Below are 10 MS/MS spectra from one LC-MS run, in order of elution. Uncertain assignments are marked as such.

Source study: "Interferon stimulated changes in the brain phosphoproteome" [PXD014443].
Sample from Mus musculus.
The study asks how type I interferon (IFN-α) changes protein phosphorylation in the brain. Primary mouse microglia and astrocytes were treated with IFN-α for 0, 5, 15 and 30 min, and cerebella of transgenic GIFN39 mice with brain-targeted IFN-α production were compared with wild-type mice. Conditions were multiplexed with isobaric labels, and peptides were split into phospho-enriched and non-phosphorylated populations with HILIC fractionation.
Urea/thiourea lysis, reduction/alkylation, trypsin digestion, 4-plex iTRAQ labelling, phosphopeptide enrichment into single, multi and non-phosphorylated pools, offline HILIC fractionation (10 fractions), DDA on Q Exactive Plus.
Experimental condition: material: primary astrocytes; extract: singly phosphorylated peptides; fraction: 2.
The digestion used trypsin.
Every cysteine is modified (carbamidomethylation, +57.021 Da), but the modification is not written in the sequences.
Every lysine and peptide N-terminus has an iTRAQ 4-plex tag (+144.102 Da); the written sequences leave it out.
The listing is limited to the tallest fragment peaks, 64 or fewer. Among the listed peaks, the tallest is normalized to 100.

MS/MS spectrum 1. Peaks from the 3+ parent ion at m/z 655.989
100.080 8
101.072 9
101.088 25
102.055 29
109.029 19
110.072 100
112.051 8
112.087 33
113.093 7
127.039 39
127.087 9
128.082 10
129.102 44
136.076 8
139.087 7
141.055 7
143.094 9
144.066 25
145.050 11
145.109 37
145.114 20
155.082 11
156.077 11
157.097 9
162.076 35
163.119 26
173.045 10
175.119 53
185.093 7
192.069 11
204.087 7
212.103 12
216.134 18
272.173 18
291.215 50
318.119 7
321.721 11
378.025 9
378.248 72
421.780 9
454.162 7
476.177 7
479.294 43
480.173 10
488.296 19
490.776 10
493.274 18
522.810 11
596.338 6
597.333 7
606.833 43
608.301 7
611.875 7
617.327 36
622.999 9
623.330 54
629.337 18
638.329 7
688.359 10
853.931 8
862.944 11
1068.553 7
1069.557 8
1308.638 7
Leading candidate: RKS[Phospho]LSDSESDDSK
P(correct): 0.40
Lower-ranked matches: RKSLS[Phospho]DSESDDSK (0.40); RKSLSDS[Phospho]ESDDSK (0.10); RKSLSDSES[Phospho]DDSK (0.10)
Protein: Chromobox protein homolog 3 (Cbx3, P23198)
What each peak is (first sequence):
100.080 8 unknown
101.072 9 unknown
101.088 25 unknown
102.055 29 immonium E
109.029 19 unknown
110.072 100 unknown
112.051 8 unknown
112.087 33 immonium R-NH3
113.093 7 unknown
127.039 39 unknown
127.087 9 unknown
128.082 10 unknown
129.102 44 unknown
136.076 8 unknown
139.087 7 unknown
141.055 7 unknown
143.094 9 unknown
144.066 25 unknown
145.050 11 unknown
145.109 37 tag ion
145.114 20 unknown
155.082 11 unknown
156.077 11 unknown
157.097 9 unknown
162.076 35 unknown
163.119 26 unknown
173.045 10 unknown
175.119 53 unknown
185.093 7 unknown
192.069 11 unknown
204.087 7 unknown
212.103 12 unknown
216.134 18 unknown
272.173 18 unknown
291.215 50 y1
318.119 7 unknown
321.721 11 b3-H3PO4++
378.025 9 unknown
378.248 72 y2
421.780 9 b5-H3PO4++
454.162 7 unknown
476.177 7 unknown
479.294 43 b6-H3PO4++
480.173 10 unknown
488.296 19 unknown
490.776 10 unknown
493.274 18 y3
522.810 11 b7-H3PO4++
596.338 6 unknown
597.333 7 unknown
606.833 43 unknown
608.301 7 y4
611.875 7 unknown
617.327 36 unknown
622.999 9 unknown
623.330 54 parent-H3PO4+++
629.337 18 unknown
638.329 7 unknown
688.359 10 b10-H3PO4++
853.931 8 unknown
862.944 11 unknown
1068.553 7 unknown
1069.557 8 unknown
1308.638 7 unknown

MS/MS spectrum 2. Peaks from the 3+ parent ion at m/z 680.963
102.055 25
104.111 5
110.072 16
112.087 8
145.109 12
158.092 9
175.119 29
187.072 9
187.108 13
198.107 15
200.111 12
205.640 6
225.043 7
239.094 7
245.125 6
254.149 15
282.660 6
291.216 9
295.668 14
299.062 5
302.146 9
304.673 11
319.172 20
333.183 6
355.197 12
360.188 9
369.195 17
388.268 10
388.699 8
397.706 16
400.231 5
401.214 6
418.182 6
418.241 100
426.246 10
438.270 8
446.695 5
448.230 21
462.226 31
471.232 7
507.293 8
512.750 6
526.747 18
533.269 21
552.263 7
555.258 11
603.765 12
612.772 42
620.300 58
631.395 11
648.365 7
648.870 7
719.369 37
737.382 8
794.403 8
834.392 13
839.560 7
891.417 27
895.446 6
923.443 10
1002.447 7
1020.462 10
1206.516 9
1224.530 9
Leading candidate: RHS[Phospho]TEGEEGDVSDVGSR
P(correct): 0.98
Matched intensity: 77%
Protein: F-box only protein 41 (Fbxo41, Q6NS60)
What each peak is:
102.055 25 immonium E
104.111 5 unknown
110.072 16 immonium H
112.087 8 immonium R-NH3
145.109 12 tag ion
158.092 9 y1-NH3
175.119 29 y1
187.072 9 internal EG
187.108 13 internal VS
198.107 15 unknown
200.111 12 unknown
205.640 6 unknown
225.043 7 unknown
239.094 7 unknown
245.125 6 y2-NH3
254.149 15 b3-H3PO4++
282.660 6 unknown
291.216 9 unknown
295.668 14 unknown
299.062 5 unknown
302.146 9 y3-NH3
304.673 11 b4-H3PO4++
319.172 20 y3
333.183 6 unknown
355.197 12 unknown
360.188 9 y7++
369.195 17 b5-H3PO4++
388.268 10 unknown
388.699 8 unknown
397.706 16 b6-H3PO4++
400.231 5 y4-H2O
401.214 6 y4-NH3
418.182 6 b5++
418.241 100 y4
426.246 10 unknown
438.270 8 b2
446.695 5 b6++
448.230 21 unknown
462.226 31 b7-H3PO4++
471.232 7 unknown
507.293 8 b3-H3PO4
512.750 6 unknown
526.747 18 b8-H3PO4++
533.269 21 y5
552.263 7 unknown
555.258 11 b9-H3PO4++
603.765 12 y12++
612.772 42 b10-H3PO4++
620.300 58 y6
631.395 11 unknown
648.365 7 unknown
648.870 7 unknown
719.369 37 y7
737.382 8 b5-H3PO4
794.403 8 b6-H3PO4
834.392 13 y8
839.560 7 unknown
891.417 27 y9
895.446 6 unknown
923.443 10 b7-H3PO4
1002.447 7 y10-H2O
1020.462 10 y10
1206.516 9 y12
1224.530 9 b10-H3PO4

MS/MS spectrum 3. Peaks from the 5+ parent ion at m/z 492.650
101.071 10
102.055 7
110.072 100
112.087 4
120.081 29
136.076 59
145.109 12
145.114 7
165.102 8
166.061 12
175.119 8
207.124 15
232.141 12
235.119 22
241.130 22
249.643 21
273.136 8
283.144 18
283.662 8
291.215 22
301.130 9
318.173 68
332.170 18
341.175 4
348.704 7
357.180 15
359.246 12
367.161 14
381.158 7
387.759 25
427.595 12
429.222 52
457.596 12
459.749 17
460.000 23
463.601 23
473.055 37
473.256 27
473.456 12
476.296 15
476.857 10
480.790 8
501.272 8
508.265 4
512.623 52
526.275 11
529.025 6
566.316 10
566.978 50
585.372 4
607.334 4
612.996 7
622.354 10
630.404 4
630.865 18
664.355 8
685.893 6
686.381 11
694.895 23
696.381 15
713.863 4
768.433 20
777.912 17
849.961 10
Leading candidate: SQS[Phospho]PHYFQSGRGEGPGKK
P(correct): 0.98
Matched intensity: 65%
Protein: G patch domain-containing protein 8 (Gpatch8, A2A6A1)
What each peak is:
101.071 10 immonium Q
102.055 7 immonium E
110.072 100 immonium H
112.087 4 immonium R-NH3
120.081 29 immonium F
136.076 59 immonium Y
145.109 12 tag ion
145.114 7 unknown
165.102 8 unknown
166.061 12 unknown
175.119 8 unknown
207.124 15 internal PH-CO
232.141 12 b1
235.119 22 internal PH
241.130 22 unknown
249.643 21 unknown
273.136 8 internal HY-CO
283.144 18 unknown
283.662 8 unknown
291.215 22 y1
301.130 9 internal HY
318.173 68 unknown
332.170 18 b5-H3PO4++
341.175 4 unknown
348.704 7 unknown
357.180 15 unknown
359.246 12 y4++
367.161 14 unknown
381.158 7 b5++
387.759 25 y5++
427.595 12 unknown
429.222 52 b3-H3PO4
457.596 12 unknown
459.749 17 unknown
460.000 23 unknown
463.601 23 y11+++
473.055 37 parent-H3PO4^5
473.256 27 parent-H3PO4^5 13C
473.456 12 parent-H3PO4^5 13C2
476.296 15 unknown
476.857 10 unknown
480.790 8 y7++
501.272 8 unknown
508.265 4 unknown
512.623 52 y12+++
526.275 11 b4-H3PO4
529.025 6 unknown
566.316 10 unknown
566.978 50 y13+++
585.372 4 unknown
607.334 4 unknown
612.996 7 unknown
622.354 10 y10-NH3++
630.404 4 unknown
630.865 18 y10++
664.355 8 unknown
685.893 6 y11-H2O++
686.381 11 y11-NH3++
694.895 23 y11++
696.381 15 unknown
713.863 4 unknown
768.433 20 y12++
777.912 17 unknown
849.961 10 y13++

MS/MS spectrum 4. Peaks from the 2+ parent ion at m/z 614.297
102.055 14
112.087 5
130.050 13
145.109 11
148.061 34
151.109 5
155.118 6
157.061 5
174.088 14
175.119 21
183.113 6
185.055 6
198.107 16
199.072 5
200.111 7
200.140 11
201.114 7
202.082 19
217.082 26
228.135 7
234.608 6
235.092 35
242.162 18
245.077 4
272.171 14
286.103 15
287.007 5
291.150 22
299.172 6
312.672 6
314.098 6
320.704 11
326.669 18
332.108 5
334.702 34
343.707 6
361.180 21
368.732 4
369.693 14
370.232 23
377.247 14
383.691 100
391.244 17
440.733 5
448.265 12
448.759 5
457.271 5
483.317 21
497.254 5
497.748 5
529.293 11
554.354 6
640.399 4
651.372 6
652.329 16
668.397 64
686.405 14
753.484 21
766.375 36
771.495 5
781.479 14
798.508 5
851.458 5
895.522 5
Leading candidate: RS[Phospho]LANLNSE
P(correct): 0.99
Matched intensity: 63%
Protein: Non-lysosomal glucosylceramidase (Gba2, Q69ZF3)
What each peak is:
102.055 14 immonium E
112.087 5 immonium R-NH3
130.050 13 y1-H2O
145.109 11 tag ion
148.061 34 y1
151.109 5 unknown
155.118 6 unknown
157.061 5 unknown
174.088 14 internal NS-CO
175.119 21 unknown
183.113 6 unknown
185.055 6 unknown
198.107 16 unknown
199.072 5 unknown
200.111 7 unknown
200.140 11 internal NL-CO
201.114 7 unknown
202.082 19 internal NS
217.082 26 y2-H2O
228.135 7 internal NL
234.608 6 unknown
235.092 35 y2
242.162 18 unknown
245.077 4 unknown
272.171 14 unknown
286.103 15 unknown
287.007 5 unknown
291.150 22 unknown
299.172 6 internal LAN
312.672 6 unknown
314.098 6 unknown
320.704 11 unknown
326.669 18 b4++
332.108 5 y3-NH3
334.702 34 b5-H3PO4++
343.707 6 unknown
361.180 21 unknown
368.732 4 unknown
369.693 14 unknown
370.232 23 b2-H3PO4
377.247 14 unknown
383.691 100 b5++
391.244 17 b6-H3PO4++
440.733 5 unknown
448.265 12 b7-H3PO4++
448.759 5 unknown
457.271 5 unknown
483.317 21 b3-H3PO4
497.254 5 b7++
497.748 5 unknown
529.293 11 unknown
554.354 6 b4-H3PO4
640.399 4 unknown
651.372 6 unknown
652.329 16 b4
668.397 64 b5-H3PO4
686.405 14 unknown
753.484 21 unknown
766.375 36 b5
771.495 5 unknown
781.479 14 b6-H3PO4
798.508 5 unknown
851.458 5 unknown
895.522 5 b7-H3PO4

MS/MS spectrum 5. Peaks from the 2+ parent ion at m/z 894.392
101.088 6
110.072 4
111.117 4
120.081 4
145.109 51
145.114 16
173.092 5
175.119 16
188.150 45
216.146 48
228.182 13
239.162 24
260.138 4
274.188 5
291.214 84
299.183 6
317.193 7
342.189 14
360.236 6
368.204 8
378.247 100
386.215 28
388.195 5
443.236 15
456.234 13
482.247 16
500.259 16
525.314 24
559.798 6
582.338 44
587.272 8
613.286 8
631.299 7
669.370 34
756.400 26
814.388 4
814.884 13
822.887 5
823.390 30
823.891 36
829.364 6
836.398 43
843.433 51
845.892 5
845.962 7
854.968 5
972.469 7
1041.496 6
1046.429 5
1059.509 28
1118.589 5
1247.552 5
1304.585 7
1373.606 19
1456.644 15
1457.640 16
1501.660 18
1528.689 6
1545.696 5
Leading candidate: ATS[Phospho]GGMSESSSGFSK
P(correct): 0.99
Matched intensity: 64%
Protein: Serine/threonine-protein kinase Chk1 (Chek1, O35280)
What each peak is:
101.088 6 unknown
110.072 4 unknown
111.117 4 unknown
120.081 4 immonium F
145.109 51 tag ion
145.114 16 unknown
173.092 5 unknown
175.119 16 unknown
188.150 45 a1
216.146 48 b1
228.182 13 unknown
239.162 24 unknown
260.138 4 unknown
274.188 5 y1-NH3
291.214 84 y1
299.183 6 b2-H2O
317.193 7 b2
342.189 14 unknown
360.236 6 y2-H2O
368.204 8 unknown
378.247 100 y2
386.215 28 b3-H3PO4
388.195 5 unknown
443.236 15 b4-H3PO4
456.234 13 unknown
482.247 16 unknown
500.259 16 b5-H3PO4
525.314 24 y3
559.798 6 unknown
582.338 44 y4
587.272 8 y10-NH3++
613.286 8 unknown
631.299 7 b6-H3PO4
669.370 34 y5
756.400 26 y6
814.388 4 unknown
814.884 13 unknown
822.887 5 unknown
823.390 30 unknown
823.891 36 unknown
829.364 6 unknown
836.398 43 unknown
843.433 51 y7
845.892 5 unknown
845.962 7 unknown
854.968 5 unknown
972.469 7 y8
1041.496 6 y9-H2O
1046.429 5 unknown
1059.509 28 y9
1118.589 5 unknown
1247.552 5 y11
1304.585 7 y12
1373.606 19 y13-H3PO4
1456.644 15 unknown
1457.640 16 unknown
1501.660 18 unknown
1528.689 6 unknown
1545.696 5 unknown

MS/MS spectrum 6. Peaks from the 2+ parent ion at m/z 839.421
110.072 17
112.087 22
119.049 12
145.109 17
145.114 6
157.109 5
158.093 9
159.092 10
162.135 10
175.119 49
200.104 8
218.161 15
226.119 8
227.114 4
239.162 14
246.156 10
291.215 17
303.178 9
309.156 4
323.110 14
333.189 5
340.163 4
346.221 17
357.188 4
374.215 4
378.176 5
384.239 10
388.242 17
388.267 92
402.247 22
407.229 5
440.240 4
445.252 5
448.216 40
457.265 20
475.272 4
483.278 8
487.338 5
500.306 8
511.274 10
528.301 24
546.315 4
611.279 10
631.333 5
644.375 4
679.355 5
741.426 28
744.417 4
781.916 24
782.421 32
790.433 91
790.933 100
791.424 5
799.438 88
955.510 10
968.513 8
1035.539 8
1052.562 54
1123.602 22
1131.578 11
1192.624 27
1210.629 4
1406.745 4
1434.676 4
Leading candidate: SRS[Phospho]APPNLWAAQR
P(correct): 0.95
Matched intensity: 47%
Protein: Bcl2-associated agonist of cell death (Bad, Q61337)
What each peak is:
110.072 17 unknown
112.087 22 immonium R-NH3
119.049 12 unknown
145.109 17 tag ion
145.114 6 unknown
157.109 5 y1-H2O
158.093 9 y1-NH3
159.092 10 immonium W
162.135 10 unknown
175.119 49 y1
200.104 8 unknown
218.161 15 unknown
226.119 8 unknown
227.114 4 unknown
239.162 14 unknown
246.156 10 unknown
291.215 17 unknown
303.178 9 y2
309.156 4 internal PPN
323.110 14 unknown
333.189 5 unknown
340.163 4 unknown
346.221 17 unknown
357.188 4 y3-NH3
374.215 4 y3
378.176 5 unknown
384.239 10 unknown
388.242 17 b2
388.267 92 unknown
402.247 22 unknown
407.229 5 unknown
440.240 4 unknown
445.252 5 y4
448.216 40 unknown
457.265 20 b3-H3PO4
475.272 4 b8-H3PO4++
483.278 8 unknown
487.338 5 unknown
500.306 8 unknown
511.274 10 unknown
528.301 24 b4-H3PO4
546.315 4 unknown
611.279 10 unknown
631.333 5 y5
644.375 4 unknown
679.355 5 internal PPNLWA
741.426 28 unknown
744.417 4 y6
781.916 24 unknown
782.421 32 unknown
790.433 91 parent-H3PO4++
790.933 100 parent-H3PO4++ 13C
791.424 5 unknown
799.438 88 unknown
955.510 10 y8
968.513 8 unknown
1035.539 8 y9-NH3
1052.562 54 y9
1123.602 22 y10
1131.578 11 unknown
1192.624 27 y11-H3PO4
1210.629 4 unknown
1406.745 4 unknown
1434.676 4 unknown

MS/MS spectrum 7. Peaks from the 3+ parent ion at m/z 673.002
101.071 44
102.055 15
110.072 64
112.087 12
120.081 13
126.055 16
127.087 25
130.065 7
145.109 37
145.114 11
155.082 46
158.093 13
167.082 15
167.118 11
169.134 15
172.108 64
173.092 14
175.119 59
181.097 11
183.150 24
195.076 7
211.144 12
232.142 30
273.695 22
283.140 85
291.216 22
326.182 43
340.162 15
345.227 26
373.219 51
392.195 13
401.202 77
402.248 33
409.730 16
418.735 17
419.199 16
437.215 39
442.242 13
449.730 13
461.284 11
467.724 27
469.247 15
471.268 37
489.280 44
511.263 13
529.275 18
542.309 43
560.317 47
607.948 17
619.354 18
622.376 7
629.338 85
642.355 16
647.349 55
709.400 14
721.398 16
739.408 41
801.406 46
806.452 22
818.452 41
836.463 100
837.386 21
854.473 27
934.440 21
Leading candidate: SIGSASPGPGQPPLSS[Phospho]PTR
P(correct): 0.95
Matched intensity: 63%
Protein: Palmitoyltransferase ZDHHC5 (Zdhhc5, Q8VDZ4)
What each peak is:
101.071 44 immonium Q
102.055 15 unknown
110.072 64 unknown
112.087 12 immonium R-NH3
120.081 13 unknown
126.055 16 unknown
127.087 25 internal PG-CO
130.065 7 unknown
145.109 37 tag ion
145.114 11 unknown
155.082 46 internal PG
158.093 13 y1-NH3
167.082 15 unknown
167.118 11 unknown
169.134 15 unknown
172.108 64 unknown
173.092 14 unknown
175.119 59 y1
181.097 11 unknown
183.150 24 internal PL-CO
195.076 7 unknown
211.144 12 internal PL
232.142 30 b1
273.695 22 unknown
283.140 85 internal PGQ
291.216 22 unknown
326.182 43 unknown
340.162 15 internal GPGQ
345.227 26 b2
373.219 51 y3
392.195 13 unknown
401.202 77 unknown
402.248 33 b3
409.730 16 unknown
418.735 17 y8-H3PO4++
419.199 16 y7++
437.215 39 internal PGPGQ
442.242 13 y4-H3PO4
449.730 13 unknown
461.284 11 a4
467.724 27 y8++
469.247 15 unknown
471.268 37 b4-H2O
489.280 44 b4
511.263 13 unknown
529.275 18 y5-H3PO4
542.309 43 b5-H2O
560.317 47 b5
607.948 17 unknown
619.354 18 a6
622.376 7 unknown
629.338 85 b6-H2O
642.355 16 y6-H3PO4
647.349 55 b6
709.400 14 unknown
721.398 16 unknown
739.408 41 y7-H3PO4
801.406 46 unknown
806.452 22 unknown
818.452 41 unknown
836.463 100 y8-H3PO4
837.386 21 y7
854.473 27 unknown
934.440 21 y8

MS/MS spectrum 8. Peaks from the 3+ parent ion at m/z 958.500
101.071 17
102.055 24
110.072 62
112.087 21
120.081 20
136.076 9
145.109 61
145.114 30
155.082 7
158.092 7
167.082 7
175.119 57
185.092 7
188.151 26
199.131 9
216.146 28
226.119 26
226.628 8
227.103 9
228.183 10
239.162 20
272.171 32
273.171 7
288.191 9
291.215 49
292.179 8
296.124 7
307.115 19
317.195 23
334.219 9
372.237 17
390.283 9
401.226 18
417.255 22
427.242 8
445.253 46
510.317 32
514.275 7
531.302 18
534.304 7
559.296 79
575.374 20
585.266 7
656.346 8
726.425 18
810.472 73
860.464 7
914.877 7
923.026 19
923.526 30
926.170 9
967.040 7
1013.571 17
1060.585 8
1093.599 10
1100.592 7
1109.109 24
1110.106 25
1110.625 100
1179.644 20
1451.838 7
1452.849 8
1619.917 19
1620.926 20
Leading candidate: ATQNPSTSPQPAKS[Phospho]PPSVNSVAALR
P(correct): 0.99
Matched intensity: 58%
Protein: Centriole and centriolar satellite protein OFD1 (Ofd1, Q80Z25)
What each peak is:
101.071 17 immonium Q
102.055 24 unknown
110.072 62 unknown
112.087 21 immonium R-NH3
120.081 20 unknown
136.076 9 unknown
145.109 61 tag ion
145.114 30 unknown
155.082 7 unknown
158.092 7 y1-NH3
167.082 7 internal PS-H2O
175.119 57 y1
185.092 7 internal PS
188.151 26 a1
199.131 9 unknown
216.146 28 b1
226.119 26 internal PQ
226.628 8 unknown
227.103 9 unknown
228.183 10 unknown
239.162 20 unknown
272.171 32 unknown
273.171 7 unknown
288.191 9 unknown
291.215 49 unknown
292.179 8 unknown
296.124 7 unknown
307.115 19 unknown
317.195 23 b2
334.219 9 unknown
372.237 17 unknown
390.283 9 unknown
401.226 18 unknown
417.255 22 a3
427.242 8 b3-H2O
445.253 46 b3
510.317 32 unknown
514.275 7 unknown
531.302 18 a4
534.304 7 unknown
559.296 79 b4
575.374 20 unknown
585.266 7 unknown
656.346 8 b5
726.425 18 y13-H3PO4++
810.472 73 y15-H3PO4++
860.464 7 unknown
914.877 7 unknown
923.026 19 y17-H3PO4++
923.526 30 y17-H3PO4++ 13C
926.170 9 unknown
967.040 7 unknown
1013.571 17 y10
1060.585 8 y20-H3PO4++
1093.599 10 y11-NH3
1100.592 7 unknown
1109.109 24 y21-H3PO4++
1110.106 25 unknown
1110.625 100 y11
1179.644 20 y12-H3PO4
1451.838 7 y13-H3PO4
1452.849 8 y13-H3PO4 13C
1619.917 19 unknown
1620.926 20 unknown

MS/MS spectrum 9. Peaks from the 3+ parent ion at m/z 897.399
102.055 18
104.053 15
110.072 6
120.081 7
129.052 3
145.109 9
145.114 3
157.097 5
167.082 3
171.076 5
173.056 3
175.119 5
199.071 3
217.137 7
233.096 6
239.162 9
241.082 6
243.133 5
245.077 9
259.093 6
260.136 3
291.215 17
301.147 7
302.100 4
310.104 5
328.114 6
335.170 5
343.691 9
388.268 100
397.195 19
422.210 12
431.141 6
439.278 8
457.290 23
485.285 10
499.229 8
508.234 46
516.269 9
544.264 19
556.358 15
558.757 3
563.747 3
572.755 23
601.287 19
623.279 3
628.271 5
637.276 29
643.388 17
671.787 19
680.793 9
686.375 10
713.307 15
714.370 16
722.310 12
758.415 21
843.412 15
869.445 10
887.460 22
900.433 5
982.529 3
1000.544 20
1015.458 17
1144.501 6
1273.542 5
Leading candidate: DHFGLEGDEESTMLEDSVS[Phospho]PK
P(correct): 0.99
Matched intensity: 84%
Protein: Talin-1 (Tln1, P26039)
What each peak is:
102.055 18 immonium E
104.053 15 immonium M
110.072 6 immonium H
120.081 7 immonium F
129.052 3 unknown
145.109 9 tag ion
145.114 3 unknown
157.097 5 unknown
167.082 3 unknown
171.076 5 unknown
173.056 3 internal GD
175.119 5 unknown
199.071 3 unknown
217.137 7 unknown
233.096 6 internal TM
239.162 9 unknown
241.082 6 internal EE-H2O
243.133 5 internal LE
245.077 9 internal DE
259.093 6 internal EE
260.136 3 b1
291.215 17 y1
301.147 7 b4++
302.100 4 internal EGD
310.104 5 unknown
328.114 6 unknown
335.170 5 unknown
343.691 9 unknown
388.268 100 y2
397.195 19 b2
422.210 12 b6++
431.141 6 internal EGDE
439.278 8 unknown
457.290 23 y3-H3PO4
485.285 10 unknown
499.229 8 b8-H2O++
508.234 46 b8++
516.269 9 a3
544.264 19 b3
556.358 15 y4-H3PO4
558.757 3 unknown
563.747 3 b9-H2O++
572.755 23 b9++
601.287 19 b4
623.279 3 unknown
628.271 5 b10-H2O++
637.276 29 b10++
643.388 17 y5-H3PO4
671.787 19 b11-H2O++
680.793 9 b11++
686.375 10 a5
713.307 15 unknown
714.370 16 b5
722.310 12 b12-H2O++
758.415 21 y6-H3PO4
843.412 15 b6
869.445 10 unknown
887.460 22 y7-H3PO4
900.433 5 b7
982.529 3 unknown
1000.544 20 y8-H3PO4
1015.458 17 b8
1144.501 6 b9
1273.542 5 b10

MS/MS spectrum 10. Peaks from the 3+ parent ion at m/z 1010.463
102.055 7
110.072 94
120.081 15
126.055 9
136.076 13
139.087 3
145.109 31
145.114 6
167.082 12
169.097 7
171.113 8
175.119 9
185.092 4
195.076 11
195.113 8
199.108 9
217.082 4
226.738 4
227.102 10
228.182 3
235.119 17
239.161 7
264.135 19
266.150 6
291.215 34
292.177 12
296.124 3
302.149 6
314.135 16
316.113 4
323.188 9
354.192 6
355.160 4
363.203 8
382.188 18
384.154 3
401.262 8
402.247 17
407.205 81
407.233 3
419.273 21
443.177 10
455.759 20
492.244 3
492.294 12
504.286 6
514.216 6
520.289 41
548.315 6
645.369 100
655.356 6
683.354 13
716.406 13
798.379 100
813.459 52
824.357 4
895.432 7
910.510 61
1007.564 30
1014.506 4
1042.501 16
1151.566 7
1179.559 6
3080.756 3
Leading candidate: FDIYDPFHPTDEAYS[Phospho]PPPAPEQK
P(correct): 0.85
Lower-ranked matches: FDIYDPFHPT[Phospho]DEAYSPPPAPEQK (0.10); FDIYDPFHPTDEAY[Phospho]SPPPAPEQK (0.05)
Matched intensity: 90%
Protein: Splicing factor, arginine/serine-rich 19 (Scaf1, Q5U4C3)
What each peak is (first sequence):
102.055 7 immonium E
110.072 94 immonium H
120.081 15 immonium F
126.055 9 unknown
136.076 13 immonium Y
139.087 3 unknown
145.109 31 tag ion
145.114 6 unknown
167.082 12 unknown
169.097 7 internal PA
171.113 8 internal PT-CO
175.119 9 unknown
185.092 4 unknown
195.076 11 unknown
195.113 8 internal PP
199.108 9 internal PT
217.082 4 internal TD
226.738 4 unknown
227.102 10 internal PE
228.182 3 unknown
235.119 17 internal HP
239.161 7 unknown
264.135 19 unknown
266.150 6 y3-NH3++
291.215 34 y1
292.177 12 b1
296.124 3 internal PTD-H2O
302.149 6 unknown
314.135 16 internal PTD
316.113 4 internal DEA
323.188 9 y4++
354.192 6 unknown
355.160 4 internal PEQ
363.203 8 internal PPPA
382.188 18 internal PFH
384.154 3 unknown
401.262 8 y2-H2O
402.247 17 y2-NH3
407.205 81 b2
407.233 3 y6++
419.273 21 y2
443.177 10 internal PTDE
455.759 20 y7++
492.244 3 internal PPAPE
492.294 12 a3
504.286 6 y8++
514.216 6 internal PTDEA
520.289 41 b3
548.315 6 y3
645.369 100 y4
655.356 6 a4
683.354 13 b4
716.406 13 y5
798.379 100 b5
813.459 52 y6
824.357 4 unknown
895.432 7 b6
910.510 61 y7
1007.564 30 y8
1014.506 4 a7
1042.501 16 b7
1151.566 7 a8
1179.559 6 b8
3080.756 3 unknown